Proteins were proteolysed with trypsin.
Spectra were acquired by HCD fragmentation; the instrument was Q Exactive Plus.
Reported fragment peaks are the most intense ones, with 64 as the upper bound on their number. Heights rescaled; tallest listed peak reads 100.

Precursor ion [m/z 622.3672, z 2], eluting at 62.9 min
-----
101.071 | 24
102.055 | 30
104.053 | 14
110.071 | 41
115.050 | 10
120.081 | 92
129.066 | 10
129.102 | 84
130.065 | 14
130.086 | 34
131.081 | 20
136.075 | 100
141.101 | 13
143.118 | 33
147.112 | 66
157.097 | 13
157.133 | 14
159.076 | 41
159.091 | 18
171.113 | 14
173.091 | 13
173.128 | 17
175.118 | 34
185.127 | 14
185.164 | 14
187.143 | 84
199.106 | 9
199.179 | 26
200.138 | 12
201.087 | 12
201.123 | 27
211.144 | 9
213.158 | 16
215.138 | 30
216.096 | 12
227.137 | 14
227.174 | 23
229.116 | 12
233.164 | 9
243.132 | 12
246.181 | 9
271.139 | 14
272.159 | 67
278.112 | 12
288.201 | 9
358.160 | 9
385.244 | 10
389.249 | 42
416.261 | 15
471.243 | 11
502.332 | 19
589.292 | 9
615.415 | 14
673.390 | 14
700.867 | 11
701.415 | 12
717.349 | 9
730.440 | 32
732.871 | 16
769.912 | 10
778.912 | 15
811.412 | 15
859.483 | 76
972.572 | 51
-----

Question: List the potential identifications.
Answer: SALLEDLIK(gg)K [99%]

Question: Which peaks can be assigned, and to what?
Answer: 102.055: Imm-E, 129.102: y(1)-H2O, 130.086: y(1)-NH3, 131.081: a(2), 147.112: y(1), 159.076: b(2), 272.159: b(3), 358.160: internal-LED, 385.244: b(4), 389.249: y(2), 471.243: internal-LLED, 502.332: y(3), 615.415: y(4), 730.440: y(5), 859.483: y(6), 972.572: y(7)